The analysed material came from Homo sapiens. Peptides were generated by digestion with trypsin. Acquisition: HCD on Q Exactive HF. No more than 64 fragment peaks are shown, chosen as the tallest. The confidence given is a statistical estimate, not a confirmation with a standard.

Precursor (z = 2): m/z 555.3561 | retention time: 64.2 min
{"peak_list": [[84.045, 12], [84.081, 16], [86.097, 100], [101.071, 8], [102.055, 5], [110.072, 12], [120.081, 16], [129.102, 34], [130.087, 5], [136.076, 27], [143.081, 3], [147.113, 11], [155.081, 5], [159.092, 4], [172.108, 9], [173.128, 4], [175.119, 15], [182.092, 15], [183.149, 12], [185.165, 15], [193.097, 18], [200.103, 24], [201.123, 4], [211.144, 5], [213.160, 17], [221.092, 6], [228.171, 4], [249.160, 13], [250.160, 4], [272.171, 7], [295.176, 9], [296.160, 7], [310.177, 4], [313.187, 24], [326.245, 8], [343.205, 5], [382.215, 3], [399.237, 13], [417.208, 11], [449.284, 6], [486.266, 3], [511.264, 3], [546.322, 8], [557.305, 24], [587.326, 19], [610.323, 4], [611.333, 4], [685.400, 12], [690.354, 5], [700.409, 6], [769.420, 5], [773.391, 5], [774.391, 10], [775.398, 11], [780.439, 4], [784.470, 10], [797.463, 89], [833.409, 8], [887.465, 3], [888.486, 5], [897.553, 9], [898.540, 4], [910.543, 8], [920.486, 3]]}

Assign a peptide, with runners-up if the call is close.
LVLVKPLGDR
Certainty: firm, 98%

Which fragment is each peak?
86.10	Imm-L/I
557.31	y5
213.16	b2
84.08	Imm-K-17
185.17	a2
175.12	y1
685.40	y6
784.47	y7
897.55	y8
326.25	b3
449.28	y8^2
343.21	y6^2

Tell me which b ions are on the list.
b2 and b3.

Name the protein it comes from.
Protein TASOR (TASOR, Q9UK61), residues 456 to 465.

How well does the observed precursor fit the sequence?
Expected m/z 555.3557; deviation +0.7 ppm.